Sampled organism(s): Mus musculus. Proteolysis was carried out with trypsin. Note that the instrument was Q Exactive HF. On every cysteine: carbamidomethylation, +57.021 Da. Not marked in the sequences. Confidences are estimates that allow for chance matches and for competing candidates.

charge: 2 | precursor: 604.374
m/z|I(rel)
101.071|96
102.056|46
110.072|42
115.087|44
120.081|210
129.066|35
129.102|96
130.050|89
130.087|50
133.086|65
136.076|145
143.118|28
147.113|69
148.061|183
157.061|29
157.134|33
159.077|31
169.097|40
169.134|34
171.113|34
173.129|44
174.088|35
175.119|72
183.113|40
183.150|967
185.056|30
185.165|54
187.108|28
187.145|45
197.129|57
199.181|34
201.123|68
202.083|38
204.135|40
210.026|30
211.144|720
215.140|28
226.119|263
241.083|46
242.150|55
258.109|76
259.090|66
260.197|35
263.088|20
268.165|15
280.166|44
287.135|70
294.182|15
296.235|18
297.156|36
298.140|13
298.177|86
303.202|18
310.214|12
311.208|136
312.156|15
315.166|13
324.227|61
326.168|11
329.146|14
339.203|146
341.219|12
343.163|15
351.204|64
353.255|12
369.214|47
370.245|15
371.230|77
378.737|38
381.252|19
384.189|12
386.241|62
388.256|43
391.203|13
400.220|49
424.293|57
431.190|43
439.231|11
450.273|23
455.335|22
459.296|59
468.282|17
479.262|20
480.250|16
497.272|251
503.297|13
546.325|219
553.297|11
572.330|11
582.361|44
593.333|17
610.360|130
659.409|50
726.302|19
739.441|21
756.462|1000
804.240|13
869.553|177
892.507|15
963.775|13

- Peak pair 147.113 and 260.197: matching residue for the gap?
  The gap equals 113.084 and corresponds to leucine or isoleucine (L/I), which has a residue mass of 113.084.

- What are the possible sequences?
  GAPIIPISAQLK
ID confidence: confident

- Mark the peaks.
  101.07 a2
129.07 b2
129.10 y1-H2O
130.09 y1-NH3
147.11 y1
226.12 b3
260.20 y2
280.17 int PIS-H2O
287.14 int SAQ
298.18 int PIS
311.21 a4
324.23 int PII
339.20 b4
369.21 int PISA
370.25 y3-H2O
371.23 y3-NH3
378.74 y7++
388.26 y3
400.22 int ISAQ
459.30 y4
497.27 int PISAQ
546.33 y5
610.36 int PISAQL
659.41 y6
739.44 y7-NH3
756.46 y7
869.55 y8

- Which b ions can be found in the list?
  b2, b3 and b4.